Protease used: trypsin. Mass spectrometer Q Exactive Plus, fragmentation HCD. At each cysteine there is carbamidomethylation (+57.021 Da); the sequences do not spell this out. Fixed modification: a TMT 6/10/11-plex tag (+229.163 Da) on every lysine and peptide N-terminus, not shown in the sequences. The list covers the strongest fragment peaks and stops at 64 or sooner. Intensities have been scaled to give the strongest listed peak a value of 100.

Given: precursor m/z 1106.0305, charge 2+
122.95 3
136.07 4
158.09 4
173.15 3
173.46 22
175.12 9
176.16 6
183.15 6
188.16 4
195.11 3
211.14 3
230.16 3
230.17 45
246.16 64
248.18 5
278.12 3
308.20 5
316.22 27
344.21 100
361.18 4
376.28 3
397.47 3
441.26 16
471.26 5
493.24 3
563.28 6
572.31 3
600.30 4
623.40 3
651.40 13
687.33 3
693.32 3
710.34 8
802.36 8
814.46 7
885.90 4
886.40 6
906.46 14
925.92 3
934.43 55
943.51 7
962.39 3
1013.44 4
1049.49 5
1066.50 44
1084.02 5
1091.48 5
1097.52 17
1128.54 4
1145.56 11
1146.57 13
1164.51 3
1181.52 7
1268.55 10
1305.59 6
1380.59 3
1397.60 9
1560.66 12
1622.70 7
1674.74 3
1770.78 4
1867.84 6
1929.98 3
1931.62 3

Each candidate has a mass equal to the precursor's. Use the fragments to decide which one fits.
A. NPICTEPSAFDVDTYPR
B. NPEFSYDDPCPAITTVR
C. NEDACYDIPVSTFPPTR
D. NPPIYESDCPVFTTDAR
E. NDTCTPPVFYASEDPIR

Answer: D
The b and y ions that match come to 8 for A, 8 for B, 4 for C, 22 for D and 5 for E.

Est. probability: 99%
Fragment annotation: 136.07 immonium Y | 158.09 y1-17 | 175.12 y1 | 183.15 int PI-28 | 195.11 int PP | 211.14 int PI | 230.17 intact tag | 246.16 y2 | 308.20 int PPI | 316.22 a1 | 344.21 b1 | 361.18 y3 | 441.26 b2 | 471.26 int PPIY | 563.28 y5 | 600.30 int PPIYE | 623.40 a4 | 651.40 b4 | 687.33 int PPIYES | 693.32 y6-17 | 710.34 y6 | 814.46 b5 | 885.90 y15(2+) | 886.40 y15(2+)+i | 906.46 y8 | 925.92 y16-17(2+) | 934.43 y16(2+) | 943.51 b6 | 1066.50 y9 | 1097.52 p-17(2+) | 1128.54 b8-17 | 1145.56 b8 | 1181.52 y10 | 1268.55 y11 | 1305.59 b9 | 1397.60 y12 | 1560.66 y13 | 1770.78 y15 | 1867.84 y16